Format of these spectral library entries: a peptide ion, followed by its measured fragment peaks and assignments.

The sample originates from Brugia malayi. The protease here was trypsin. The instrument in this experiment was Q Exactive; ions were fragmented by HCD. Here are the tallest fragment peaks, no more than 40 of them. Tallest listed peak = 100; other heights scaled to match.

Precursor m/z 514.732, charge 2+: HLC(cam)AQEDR
101.0709	2	immonium Q
110.0712	100	immonium H
112.0868	4	immonium R-NH3
113.0709	2	?
115.0865	4	?
116.0705	5	?
129.1020	7	?
130.0859	2	?
131.1175	3	?
133.0429	2	immonium C(cam)
136.0754	2	?
138.0658	5	?
147.1123	3	?
158.0920	7	y1-NH3
175.1184	27	y1
178.1333	20	?
183.1120	3	?
186.1233	2	?
200.1023	2	int. AQ
204.0796	4	int. C(cam)A-CO
206.1282	4	?
212.1022	2	?
223.1546	32	a2
232.0742	4	int. C(cam)A
232.1400	3	?
240.0970	2	?
241.0813	3	?
251.1494	24	b2
255.1077	2	?
273.1182	3	y2-NH3
274.1207	4	int. LC(cam)
290.1449	10	y2
302.1600	13	?
360.1324	4	int. C(cam)AQ
547.2448	2	y4
618.2818	7	y5
739.3153	2	b6
761.2891	3	y6-NH3
778.3120	37	y6
891.3953	16	y7
Probability correct: 0.99